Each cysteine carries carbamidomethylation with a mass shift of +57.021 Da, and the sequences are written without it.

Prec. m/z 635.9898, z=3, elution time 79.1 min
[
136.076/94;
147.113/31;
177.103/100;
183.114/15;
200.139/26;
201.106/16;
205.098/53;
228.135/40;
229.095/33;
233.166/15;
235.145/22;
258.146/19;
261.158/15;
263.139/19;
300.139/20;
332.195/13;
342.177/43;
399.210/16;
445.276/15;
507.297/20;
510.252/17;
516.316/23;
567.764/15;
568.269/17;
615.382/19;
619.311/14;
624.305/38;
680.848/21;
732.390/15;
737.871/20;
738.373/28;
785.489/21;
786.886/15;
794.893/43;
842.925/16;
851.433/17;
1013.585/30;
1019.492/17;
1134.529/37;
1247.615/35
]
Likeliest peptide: GFLNNLIDNVRDEMQK
Estimated confidence: 0.99
Molecular formula: C81H132N24O27S | Matched intensity: 62% | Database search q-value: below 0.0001 | Neutral mass: 1904.948 Da | Order not fixed by the main ion series: G1-F2, N9-Q15
Interpreted peaks: 147.11 y1, 177.10 a2, 200.14 int. LN-CO, 205.10 b2, 228.14 int. LN, 229.10 int. NN, 258.15 y2-NH3, 342.18 int. LNN, 510.25 y8 2+, 567.76 y9 2+, 568.27 y9 2+ M+1, 624.31 y10 2+, 680.85 y11 2+, 737.87 y12 2+, 738.37 y12 2+ M+1, 794.89 y13 2+, 842.93 y14-NH3 2+, 851.43 y14 2+, 1019.49 y8, 1134.53 y9, 1247.62 y10
Apparently also in the isolation window: VYAADVLYPMAVVALANK (3+), giving 261.16 y2, 263.14 b2, 332.20 y3, 445.28 y4, 516.32 y5, 615.38 y6, 619.31 b6, 732.39 b7, 785.49 y8, 1013.59 y10

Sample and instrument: Digestion was done with trypsin. The spectra were recorded with HCD fragmentation.